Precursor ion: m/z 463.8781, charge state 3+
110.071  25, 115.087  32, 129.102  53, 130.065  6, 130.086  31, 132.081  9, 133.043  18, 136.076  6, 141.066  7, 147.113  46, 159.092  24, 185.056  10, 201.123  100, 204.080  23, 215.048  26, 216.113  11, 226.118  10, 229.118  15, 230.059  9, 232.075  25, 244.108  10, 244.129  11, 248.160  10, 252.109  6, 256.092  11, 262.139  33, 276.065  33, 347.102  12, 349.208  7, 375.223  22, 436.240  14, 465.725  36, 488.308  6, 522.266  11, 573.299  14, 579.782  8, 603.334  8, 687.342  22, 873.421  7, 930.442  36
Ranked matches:
1. AC(+57.02)DIGWNHSTTK, 0.99
Molecular formula: C58H88N18O20S
Monoisotopic mass: 1388.6143 Da
Error: -1.3 ppm
Matched intensity: 74%
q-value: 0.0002
Protein match: DUF1911 domain-containing protein (Cthe_2018, A3DH01)
Protein's organism: Acetivibrio thermocellus
Precursor neutral mass: 1388.612 Da
Labelled peaks: 110.071 = imm(H) | 129.102 = y1-H2O | 130.086 = y1-NH3 | 133.043 = imm(C(cam)) | 147.113 = y1 | 159.092 = imm(W) | 201.123 = int DI-CO | 204.080 = a2 | 216.113 = int GW-CO | 229.118 = int DI | 232.075 = b2 | 244.108 = int GW | 248.160 = y2 | 252.109 = int NH | 276.065 = int C(+57.02)D | 347.102 = b3 | 349.208 = y3 | 436.240 = y4 | 465.725 = y8++ | 522.266 = y9++ | 573.299 = y5 | 579.782 = y10++ | 687.342 = y6 | 873.421 = y7 | 930.442 = y8

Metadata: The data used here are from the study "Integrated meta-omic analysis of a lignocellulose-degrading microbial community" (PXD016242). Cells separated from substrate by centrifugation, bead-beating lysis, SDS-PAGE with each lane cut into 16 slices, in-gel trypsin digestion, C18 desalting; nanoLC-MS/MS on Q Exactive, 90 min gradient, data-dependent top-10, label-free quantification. Sample details: organism: SEM1b microbial consortium (Ruminiclostridium thermocellum, Coprothermobacter proteolyticus, Methanothermobacter thermautotrophicus and others); material: cells from culture; medium: spruce cellulose medium; time: 23 h. Proteolytic enzyme: trypsin. The fragmentation method was HCD, and the measurements were made on Q Exactive.